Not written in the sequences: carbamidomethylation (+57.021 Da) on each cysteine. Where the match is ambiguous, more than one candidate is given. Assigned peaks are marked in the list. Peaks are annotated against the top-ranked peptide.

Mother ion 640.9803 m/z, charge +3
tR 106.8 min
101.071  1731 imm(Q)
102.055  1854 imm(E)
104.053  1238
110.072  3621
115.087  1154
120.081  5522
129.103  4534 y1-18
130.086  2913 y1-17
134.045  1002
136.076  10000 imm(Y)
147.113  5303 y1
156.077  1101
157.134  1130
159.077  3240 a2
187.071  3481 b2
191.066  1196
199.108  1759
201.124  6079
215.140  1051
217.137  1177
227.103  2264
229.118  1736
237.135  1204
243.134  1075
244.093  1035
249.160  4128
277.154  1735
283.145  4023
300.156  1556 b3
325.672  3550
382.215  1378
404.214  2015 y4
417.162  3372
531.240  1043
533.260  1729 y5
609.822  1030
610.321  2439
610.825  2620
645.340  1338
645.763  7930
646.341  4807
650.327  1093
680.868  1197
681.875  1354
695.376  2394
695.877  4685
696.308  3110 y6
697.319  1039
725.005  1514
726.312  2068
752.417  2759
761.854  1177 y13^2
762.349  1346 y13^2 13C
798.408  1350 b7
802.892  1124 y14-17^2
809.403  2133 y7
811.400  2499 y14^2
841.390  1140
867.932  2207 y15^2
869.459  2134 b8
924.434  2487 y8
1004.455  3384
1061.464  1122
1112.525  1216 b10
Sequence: DALVRQDAQDLYEAGEK
Match probability: 0.99
PTMs: none
Explained intensity: 38%
Bonds covered: 11 of 16
Protein match: Annexin A4 (ANXA4, P09525)
Position in protein: 168-184
Measured neutral mass: 1919.919 Da

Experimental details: Sampled organism(s): Homo sapiens. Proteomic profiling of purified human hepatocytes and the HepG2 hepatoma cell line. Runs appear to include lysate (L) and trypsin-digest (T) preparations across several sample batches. The sample: method: Q Exactive, LC-MS/MS. Fragment ions were generated by HCD.